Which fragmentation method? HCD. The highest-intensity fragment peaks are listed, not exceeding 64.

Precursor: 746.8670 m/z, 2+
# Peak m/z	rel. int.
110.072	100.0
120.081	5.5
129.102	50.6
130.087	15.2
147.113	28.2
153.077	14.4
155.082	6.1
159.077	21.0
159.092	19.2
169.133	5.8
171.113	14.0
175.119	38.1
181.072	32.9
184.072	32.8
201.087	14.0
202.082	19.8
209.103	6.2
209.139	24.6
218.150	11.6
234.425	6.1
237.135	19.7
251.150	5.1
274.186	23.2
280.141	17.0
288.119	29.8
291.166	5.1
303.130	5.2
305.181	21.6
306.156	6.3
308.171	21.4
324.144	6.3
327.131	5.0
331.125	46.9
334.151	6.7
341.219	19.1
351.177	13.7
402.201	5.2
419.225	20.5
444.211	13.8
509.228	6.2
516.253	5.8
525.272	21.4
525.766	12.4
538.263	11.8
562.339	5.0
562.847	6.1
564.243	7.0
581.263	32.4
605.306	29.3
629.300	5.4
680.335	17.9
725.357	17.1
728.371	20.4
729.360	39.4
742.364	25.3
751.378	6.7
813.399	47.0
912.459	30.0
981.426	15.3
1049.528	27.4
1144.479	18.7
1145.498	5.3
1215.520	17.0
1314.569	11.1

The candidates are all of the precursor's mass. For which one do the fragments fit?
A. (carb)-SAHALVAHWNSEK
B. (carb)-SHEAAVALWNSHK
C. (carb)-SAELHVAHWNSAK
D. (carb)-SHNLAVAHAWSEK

Which one? C, (carb)-SAELHVAHWNSAK.

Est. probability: 99%
Ion assignments:
110.07 → immonium H
129.10 → y(1)-H2O
130.09 → y(1)-NH3
147.11 → y(1)
159.08 → internal SA
159.09 → immonium W
171.11 → internal VA
184.07 → b(2)-H2O
201.09 → internal AE
202.08 → b(2)
209.10 → internal AH
209.14 → internal HV-CO
218.15 → y(2)
237.14 → internal HV
251.15 → internal LH
303.13 → a(3)
305.18 → y(3)
308.17 → internal HVA
324.14 → internal HW
331.13 → b(3)
402.20 → y(4)-NH3
419.23 → y(4)
444.21 → b(4)
509.23 → internal AHWN
525.27 → y(9) 2+
581.26 → b(5)
605.31 → y(5)
680.34 → b(6)
742.36 → y(6)
751.38 → b(7)
813.40 → y(7)
1049.53 → y(9)